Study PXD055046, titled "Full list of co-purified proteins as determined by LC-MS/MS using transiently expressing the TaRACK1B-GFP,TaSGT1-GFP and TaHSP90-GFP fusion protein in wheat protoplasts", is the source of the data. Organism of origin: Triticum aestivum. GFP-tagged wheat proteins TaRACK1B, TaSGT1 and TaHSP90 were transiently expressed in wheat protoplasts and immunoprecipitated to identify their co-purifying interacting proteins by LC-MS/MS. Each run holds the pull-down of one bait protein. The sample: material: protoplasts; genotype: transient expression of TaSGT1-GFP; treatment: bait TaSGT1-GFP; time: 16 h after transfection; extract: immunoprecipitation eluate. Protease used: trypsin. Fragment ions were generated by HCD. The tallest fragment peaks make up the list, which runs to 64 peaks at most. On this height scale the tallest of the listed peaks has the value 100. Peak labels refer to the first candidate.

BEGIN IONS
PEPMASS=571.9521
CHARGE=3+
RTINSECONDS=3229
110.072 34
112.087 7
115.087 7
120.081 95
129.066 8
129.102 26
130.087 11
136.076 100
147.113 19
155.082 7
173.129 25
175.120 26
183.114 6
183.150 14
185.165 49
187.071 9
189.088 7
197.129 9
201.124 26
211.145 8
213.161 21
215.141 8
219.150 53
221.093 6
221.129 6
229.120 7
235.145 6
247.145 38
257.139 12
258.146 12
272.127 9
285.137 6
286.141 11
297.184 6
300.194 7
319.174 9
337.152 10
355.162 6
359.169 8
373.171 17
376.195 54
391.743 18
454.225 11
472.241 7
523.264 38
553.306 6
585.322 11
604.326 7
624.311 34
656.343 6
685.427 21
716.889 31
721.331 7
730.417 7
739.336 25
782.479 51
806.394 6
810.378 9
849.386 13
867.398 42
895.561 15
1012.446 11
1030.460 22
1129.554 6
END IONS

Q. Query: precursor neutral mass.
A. 1712.834 Da. Working: subtract the proton mass 1.00728 from the m/z, then multiply by 3.

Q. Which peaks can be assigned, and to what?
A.
y1	175.120
y3	319.174
y4	376.195
y5	523.264
y6	624.311
y7	739.336
y8	810.378
y9	867.398
y10	1030.460
b2	213.161
b3	300.194
b6	585.322
y4-NH3	359.169
y7-H2O	721.331
y9-H2O	849.386
y10-H2O	1012.446
a2	185.165
int GA	129.066
int LS-CO	173.129
int LS-H2O	183.114
int AD	187.071
int LS	201.124
int YG	221.093
int SLG	258.146
int GDV	272.127
int LGD	286.141
int SLGD	373.171
R-NH3 immonium	112.087
F immonium	120.081
Y immonium	136.076

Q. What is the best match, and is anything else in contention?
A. VLSLGDVYGADTFGGSR (99%)

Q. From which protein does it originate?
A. Dipeptidylpeptidase IV N-terminal domain-containing protein (CFC21_106416, A0A9R1MDZ2), residues 168 to 184 (not unique: other genes encoding it, 1).

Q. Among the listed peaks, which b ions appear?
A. b2, b3 and b6.

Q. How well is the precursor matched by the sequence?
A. Calc. m/z 571.9529, error -1.5 ppm.